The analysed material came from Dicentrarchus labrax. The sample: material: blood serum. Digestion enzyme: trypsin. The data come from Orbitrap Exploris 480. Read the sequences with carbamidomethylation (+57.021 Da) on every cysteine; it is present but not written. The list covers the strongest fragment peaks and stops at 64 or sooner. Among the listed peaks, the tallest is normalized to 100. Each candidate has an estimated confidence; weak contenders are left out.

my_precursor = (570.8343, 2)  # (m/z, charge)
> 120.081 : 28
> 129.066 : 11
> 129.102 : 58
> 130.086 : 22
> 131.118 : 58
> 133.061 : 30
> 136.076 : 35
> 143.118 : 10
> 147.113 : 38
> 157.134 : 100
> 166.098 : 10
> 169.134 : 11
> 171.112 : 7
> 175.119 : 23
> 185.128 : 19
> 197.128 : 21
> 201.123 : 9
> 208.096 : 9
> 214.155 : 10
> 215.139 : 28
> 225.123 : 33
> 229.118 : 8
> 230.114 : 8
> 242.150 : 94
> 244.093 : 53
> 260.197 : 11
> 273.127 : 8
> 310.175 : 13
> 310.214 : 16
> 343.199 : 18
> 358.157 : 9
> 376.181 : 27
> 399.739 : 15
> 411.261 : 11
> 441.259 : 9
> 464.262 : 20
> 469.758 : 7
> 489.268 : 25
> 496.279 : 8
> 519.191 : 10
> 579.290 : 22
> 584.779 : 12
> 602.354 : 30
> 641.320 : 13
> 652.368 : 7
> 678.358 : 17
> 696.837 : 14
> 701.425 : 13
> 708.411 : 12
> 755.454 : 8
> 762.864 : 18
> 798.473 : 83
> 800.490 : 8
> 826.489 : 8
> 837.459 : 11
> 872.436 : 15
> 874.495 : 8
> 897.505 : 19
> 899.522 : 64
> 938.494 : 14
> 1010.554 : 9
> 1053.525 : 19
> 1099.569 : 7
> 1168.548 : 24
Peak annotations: y1 = 147.113, y3 = 376.181, y4 = 489.268, y5 = 602.354, y6 = 701.425, y7 = 798.473, y7++ = 399.739, y8 = 899.522, b2 = 242.150, b3 = 343.199, y1-H2O = 129.102, y1-NH3 = 130.086, y8-H2O++ = 441.259, y9-NH3 = 1010.554, b2-NH3 = 225.123, a2 = 214.155, internal-PVL = 310.214, internal-TPVL = 411.261, internal-PVLIND = 652.368
Best candidate: LQTPVLINDK
How sure: 0.99
Next best: -
Elemental formula: C51H89N13O16; Monoisotopic mass: 1139.6550 Da; Precursor mass error: -0.9 ppm; Cleavages seen: 7 of 9; Source protein: Plasminogen (plg, A0A8C4EPU0); Residues: 681-690; Observed mass: 1139.654 Da; Order not shown by the fragments: L1-Q2, N8-D9